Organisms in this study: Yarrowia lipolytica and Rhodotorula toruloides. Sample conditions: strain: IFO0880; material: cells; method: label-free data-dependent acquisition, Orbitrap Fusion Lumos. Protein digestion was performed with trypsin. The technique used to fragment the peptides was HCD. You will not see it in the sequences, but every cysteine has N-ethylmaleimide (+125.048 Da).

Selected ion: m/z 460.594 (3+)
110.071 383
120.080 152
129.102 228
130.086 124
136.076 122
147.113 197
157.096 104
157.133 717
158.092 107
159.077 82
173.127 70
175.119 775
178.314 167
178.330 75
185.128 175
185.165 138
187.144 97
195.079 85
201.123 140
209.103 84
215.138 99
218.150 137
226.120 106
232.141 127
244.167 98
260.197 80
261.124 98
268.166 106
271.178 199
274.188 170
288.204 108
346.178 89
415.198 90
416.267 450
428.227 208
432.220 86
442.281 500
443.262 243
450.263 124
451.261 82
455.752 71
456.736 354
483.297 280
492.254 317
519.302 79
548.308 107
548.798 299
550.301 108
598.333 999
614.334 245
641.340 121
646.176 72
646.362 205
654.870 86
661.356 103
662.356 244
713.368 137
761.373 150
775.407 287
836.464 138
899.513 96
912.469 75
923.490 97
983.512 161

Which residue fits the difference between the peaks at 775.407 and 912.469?
The step is 137.062; histidine (H) has residue mass 137.059 and matches it.

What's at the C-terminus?
It is lysine (K).

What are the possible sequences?
ALVIAHEYPPAAK [0.99]

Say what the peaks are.
147.113 (y1), 218.150 (y2), 483.297 (y5), 646.362 (y6), 775.407 (y7), 912.469 (y8), 456.736 (y8²⁺), 983.512 (y9), 492.254 (y9²⁺), 548.798 (y10²⁺), 598.333 (y11²⁺), 654.870 (y12²⁺), 185.128 (b2), 129.102 (y1-H2O), 130.086 (y1-NH3), 201.123 (y2-NH3), 271.178 (y3-H2O), 157.133 (a2), 209.103 (internal-AH), 261.124 (internal-YP), 110.071 (immonium H), 136.076 (immonium Y)